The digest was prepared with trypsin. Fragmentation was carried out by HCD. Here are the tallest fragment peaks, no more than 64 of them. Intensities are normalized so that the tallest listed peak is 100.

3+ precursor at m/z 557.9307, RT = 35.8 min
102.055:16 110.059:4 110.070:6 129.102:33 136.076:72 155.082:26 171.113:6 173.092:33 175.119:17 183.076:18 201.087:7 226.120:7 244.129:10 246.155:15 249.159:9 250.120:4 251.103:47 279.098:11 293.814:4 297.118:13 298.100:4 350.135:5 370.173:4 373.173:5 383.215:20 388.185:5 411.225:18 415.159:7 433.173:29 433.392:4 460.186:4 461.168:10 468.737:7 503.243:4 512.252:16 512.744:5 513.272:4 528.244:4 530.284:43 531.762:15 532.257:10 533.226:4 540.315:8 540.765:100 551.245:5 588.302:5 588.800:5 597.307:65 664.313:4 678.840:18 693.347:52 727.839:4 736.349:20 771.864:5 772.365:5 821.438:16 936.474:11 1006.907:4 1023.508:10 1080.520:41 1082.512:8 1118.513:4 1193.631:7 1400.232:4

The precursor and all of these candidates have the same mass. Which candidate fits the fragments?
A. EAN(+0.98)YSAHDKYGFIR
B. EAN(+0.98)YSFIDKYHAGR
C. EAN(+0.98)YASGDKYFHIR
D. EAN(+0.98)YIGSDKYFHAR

The peptide is EAN(+0.98)YIGSDKYFHAR (D).

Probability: 0.98
Ions assigned:
ion	m/z
y1	175.119
y2	246.155
y3	383.215
y4	530.284
y5	693.347
y6	821.438
y6²⁺	411.225
y7	936.474
y7²⁺	468.737
y8	1023.508
y8²⁺	512.252
y9	1080.520
y9²⁺	540.765
y10²⁺	597.307
y11²⁺	678.840
y12²⁺	736.349
y13²⁺	771.864
b2	201.087
y8-H2O²⁺	503.243
y9-H2O²⁺	531.762
y9-NH3²⁺	532.257
y10-H2O²⁺	588.302
y10-NH3²⁺	588.800
y12-NH3²⁺	727.839
b2-H2O	183.076
b3-H2O	298.100
b4-H2O	461.168
a1	102.055
a2	173.092
IG internal	171.113
DK internal	244.129
N(+0.98)Y-CO internal	251.103
N(+0.98)Y internal	279.098
AN(+0.98)Y internal	350.135
IGSD internal	373.173
GSDK internal	388.185
immonium H	110.070
immonium Y	136.076
y13²⁺ isotope	772.365